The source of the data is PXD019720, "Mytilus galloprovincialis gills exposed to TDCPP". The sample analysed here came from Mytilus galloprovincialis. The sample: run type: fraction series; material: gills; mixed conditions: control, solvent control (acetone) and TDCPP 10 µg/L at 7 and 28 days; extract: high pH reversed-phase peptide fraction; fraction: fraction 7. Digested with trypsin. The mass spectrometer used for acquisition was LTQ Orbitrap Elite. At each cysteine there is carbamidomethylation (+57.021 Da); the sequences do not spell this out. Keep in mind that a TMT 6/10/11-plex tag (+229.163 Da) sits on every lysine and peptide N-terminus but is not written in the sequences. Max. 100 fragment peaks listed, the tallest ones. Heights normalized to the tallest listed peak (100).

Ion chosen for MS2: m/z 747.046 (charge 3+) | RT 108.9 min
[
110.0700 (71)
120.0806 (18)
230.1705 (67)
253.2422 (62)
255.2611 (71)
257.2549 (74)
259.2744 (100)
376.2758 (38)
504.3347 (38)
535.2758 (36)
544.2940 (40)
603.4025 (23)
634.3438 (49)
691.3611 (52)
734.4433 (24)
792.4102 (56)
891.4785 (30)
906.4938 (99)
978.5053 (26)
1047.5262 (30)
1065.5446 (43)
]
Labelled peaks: y6 906.4938 | immonium H 110.0700 | whole tag 230.1705 | b5 792.4102 | b4 691.3611 | b8 1065.5446 | b3 544.2940 | y2 504.3347 | y1 376.2758 | b6 891.4785 | b8-H2O 1047.5262 | b7 978.5053 | y4 734.4433 | y3 603.4025 | immonium F 120.0806
Peptide call: EANFTVSSMHGDMVQK [0.99]
Modifications: only the fixed ones; Monoisotopic mass: 2238.1179 Da; Matched intensity: 62%; Cleavages seen: 11 of 15; Protein match: RNA helicase (MGAL_10B070386, A0A8B6CGZ2); Species: Mytilus galloprovincialis; Precursor neutral mass: 2238.116 Da; Residues the ladder does not order: E1-N3, M9-H10, G11-D12